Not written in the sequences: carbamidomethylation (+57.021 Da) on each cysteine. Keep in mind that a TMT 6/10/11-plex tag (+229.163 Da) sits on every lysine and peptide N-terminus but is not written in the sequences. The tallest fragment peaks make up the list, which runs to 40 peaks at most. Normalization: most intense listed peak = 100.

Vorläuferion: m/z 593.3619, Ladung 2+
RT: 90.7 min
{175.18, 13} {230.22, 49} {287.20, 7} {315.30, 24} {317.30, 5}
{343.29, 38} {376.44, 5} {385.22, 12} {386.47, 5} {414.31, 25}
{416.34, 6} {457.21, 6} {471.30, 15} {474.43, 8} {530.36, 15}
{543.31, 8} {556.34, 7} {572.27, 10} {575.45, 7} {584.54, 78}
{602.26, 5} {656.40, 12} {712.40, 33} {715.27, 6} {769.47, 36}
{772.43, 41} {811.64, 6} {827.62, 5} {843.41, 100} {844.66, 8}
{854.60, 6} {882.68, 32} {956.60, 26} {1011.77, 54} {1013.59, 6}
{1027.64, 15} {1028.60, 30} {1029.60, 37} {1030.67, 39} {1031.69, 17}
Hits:
* IAGLQGLER (confident, 99%)
Modifications: only the fixed ones; Elemental formula: C49[13C]4H93N14[15N]O15; Mass error: +1.0 ppm; Explained intensity: 61%; Bonds covered: 8 of 8; Source protein: Dynein axonemal light chain 1 (PAPYR_10547, A0ABQ8U8J6); Protein positions: 60-68; Organism: Paratrimastix pyriformis; Stretches of unproven order: none
Peak labels: 175.18 y1, 287.20 y2-NH3, 315.30 a1, 343.29 b1, 414.31 b2, 457.21 y4-NH3, 471.30 b3, 474.43 y4, 556.34 a4, 584.54 p-H2O^2, 602.26 y5, 712.40 b5, 769.47 b6, 772.43 y7, 843.41 y8, 854.60 a7, 882.68 b7, 1011.77 b8

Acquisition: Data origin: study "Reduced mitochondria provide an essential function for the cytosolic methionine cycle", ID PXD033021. The biological material was derived from Paratrimastix pyriformis. Sample details: material: cells; tmt channels: differential centrifugation subcellular fractions (LOPIT). The enzyme used for digestion was trypsin. Spectra from Orbitrap Fusion, fragmentation method CID. Fragment masses are of low resolution, good to about 0.5 m/z.